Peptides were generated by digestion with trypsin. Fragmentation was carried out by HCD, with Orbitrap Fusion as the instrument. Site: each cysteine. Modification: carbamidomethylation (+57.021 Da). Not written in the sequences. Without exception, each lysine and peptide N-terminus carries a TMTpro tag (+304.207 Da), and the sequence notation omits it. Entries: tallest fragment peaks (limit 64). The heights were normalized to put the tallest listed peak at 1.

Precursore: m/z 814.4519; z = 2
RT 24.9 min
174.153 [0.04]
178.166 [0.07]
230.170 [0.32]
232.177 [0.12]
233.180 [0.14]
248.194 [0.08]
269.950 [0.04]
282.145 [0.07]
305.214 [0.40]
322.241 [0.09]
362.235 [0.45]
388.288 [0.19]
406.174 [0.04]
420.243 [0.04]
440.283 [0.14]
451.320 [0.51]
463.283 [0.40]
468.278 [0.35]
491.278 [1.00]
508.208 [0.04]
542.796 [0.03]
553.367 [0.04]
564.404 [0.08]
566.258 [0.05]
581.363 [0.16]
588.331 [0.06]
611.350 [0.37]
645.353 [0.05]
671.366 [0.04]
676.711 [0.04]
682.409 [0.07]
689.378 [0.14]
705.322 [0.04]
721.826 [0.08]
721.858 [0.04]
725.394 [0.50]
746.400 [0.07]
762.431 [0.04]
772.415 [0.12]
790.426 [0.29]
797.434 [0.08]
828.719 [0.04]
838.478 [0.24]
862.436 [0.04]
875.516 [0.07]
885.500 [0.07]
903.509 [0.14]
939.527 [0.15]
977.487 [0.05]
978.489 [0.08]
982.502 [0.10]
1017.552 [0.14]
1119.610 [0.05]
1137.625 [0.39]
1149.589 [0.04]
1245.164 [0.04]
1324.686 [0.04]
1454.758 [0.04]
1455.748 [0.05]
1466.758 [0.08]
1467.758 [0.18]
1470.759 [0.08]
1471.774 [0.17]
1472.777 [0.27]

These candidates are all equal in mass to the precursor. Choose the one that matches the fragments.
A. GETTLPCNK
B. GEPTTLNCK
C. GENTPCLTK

B, GEPTTLNCK.

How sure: almost certain
Fragment matches: 451.320 = y1, 611.350 = y2, 725.394 = y3, 838.478 = y4, 939.527 = y5, 1137.625 = y7, 362.235 = b1, 491.278 = b2, 588.331 = b3, 689.378 = b4, 790.426 = b5, 903.509 = b6, 1017.552 = b7, 1119.610 = y7-H2O, 671.366 = b4-H2O, 772.415 = b5-H2O, 885.500 = b6-H2O, 463.283 = a2, 762.431 = a5, 875.516 = a6, 305.214 = intact tag